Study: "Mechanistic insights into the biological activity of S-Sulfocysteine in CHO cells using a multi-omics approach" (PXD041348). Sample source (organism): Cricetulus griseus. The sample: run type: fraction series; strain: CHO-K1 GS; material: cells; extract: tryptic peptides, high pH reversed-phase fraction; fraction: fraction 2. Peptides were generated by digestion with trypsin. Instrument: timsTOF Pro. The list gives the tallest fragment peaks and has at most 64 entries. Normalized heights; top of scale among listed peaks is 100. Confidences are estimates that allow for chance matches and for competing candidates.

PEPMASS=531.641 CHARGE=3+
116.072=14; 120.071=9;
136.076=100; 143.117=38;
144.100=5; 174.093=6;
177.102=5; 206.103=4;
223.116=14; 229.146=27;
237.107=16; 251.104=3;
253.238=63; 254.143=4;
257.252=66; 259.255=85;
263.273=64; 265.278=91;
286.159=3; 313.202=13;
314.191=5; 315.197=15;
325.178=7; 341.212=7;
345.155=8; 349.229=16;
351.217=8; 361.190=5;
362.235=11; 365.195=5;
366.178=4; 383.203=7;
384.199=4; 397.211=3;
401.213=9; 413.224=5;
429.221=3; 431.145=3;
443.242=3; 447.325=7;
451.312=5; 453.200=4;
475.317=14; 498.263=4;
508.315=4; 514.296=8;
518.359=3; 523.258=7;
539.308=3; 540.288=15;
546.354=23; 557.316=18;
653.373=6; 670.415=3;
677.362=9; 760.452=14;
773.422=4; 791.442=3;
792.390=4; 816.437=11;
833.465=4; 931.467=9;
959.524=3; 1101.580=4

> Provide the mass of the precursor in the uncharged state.
The value is 1591.901 Da, the product of (m/z − 1.00728) and 3.

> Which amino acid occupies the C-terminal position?
That is arginine (R).

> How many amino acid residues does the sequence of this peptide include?
11 residues long.

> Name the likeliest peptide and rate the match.
[TMTpro]-GIAVDYLPERR
Estimated confidence: 99%

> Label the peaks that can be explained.
557.316 (y(4)+), 833.465 (y(6)+), 362.235 (b(1)+), 475.317 (b(2)+), 546.354 (b(3)+), 760.452 (b(5)+), 314.191 (y(2)-NH3+), 443.242 (y(3)-NH3+), 539.308 (y(4)-H2O+), 540.288 (y(4)-NH3+), 653.373 (y(5)-NH3+), 816.437 (y(6)-NH3+), 931.467 (y(7)-NH3+), 1101.580 (y(9)-NH3+), 447.325 (a(2)+), 518.359 (a(3)+), 365.195 (int PER-H2O), 383.203 (int PER), 136.076 (immonium Y)

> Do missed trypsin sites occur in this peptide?
The enzyme failed to cut after R10, giving a count of 1.

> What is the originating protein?
Prolyl 4-hydroxylase subunit alpha-1 (P4ha1, A0A8C2QE13), residues 277 to 287 (not unique: other genes encoding it, 1).